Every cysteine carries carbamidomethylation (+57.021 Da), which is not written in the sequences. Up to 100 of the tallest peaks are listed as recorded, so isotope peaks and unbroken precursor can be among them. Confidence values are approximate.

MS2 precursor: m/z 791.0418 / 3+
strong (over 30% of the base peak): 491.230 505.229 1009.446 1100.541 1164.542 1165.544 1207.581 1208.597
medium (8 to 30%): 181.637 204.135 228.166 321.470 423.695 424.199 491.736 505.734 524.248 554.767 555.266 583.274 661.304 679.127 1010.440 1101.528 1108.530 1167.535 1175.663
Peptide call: LDSHAHANYVVPTHYDSM[Oxidation]IGK (90%)
Modifications: oxidation on M18 | Intensity explained: 69% | Observed mass: 2370.104 Da | Stretches of unproven order: L1-A5, A7-N8, P12-I19, G20-K21
Peak annotations: y10 (1164.542), y10 M+1 (1165.544), y10-CH4SO (1100.541), b9²⁺ (505.229), b11 (1207.581), b9 (1009.446), b9²⁺ M+1 (505.734), b10 (1108.530), b8²⁺ (423.695), b10²⁺ (554.767), b5 (524.248), b6 (661.304), b10²⁺ M+1 (555.266), b9 M+1 (1010.440), y2 (204.135), b8²⁺ M+1 (424.199)

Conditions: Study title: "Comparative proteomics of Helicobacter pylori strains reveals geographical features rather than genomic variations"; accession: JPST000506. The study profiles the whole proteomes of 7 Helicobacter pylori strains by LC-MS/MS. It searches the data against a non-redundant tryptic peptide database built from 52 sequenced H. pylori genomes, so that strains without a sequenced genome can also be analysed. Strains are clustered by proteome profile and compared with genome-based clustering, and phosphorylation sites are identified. The protease here was trypsin.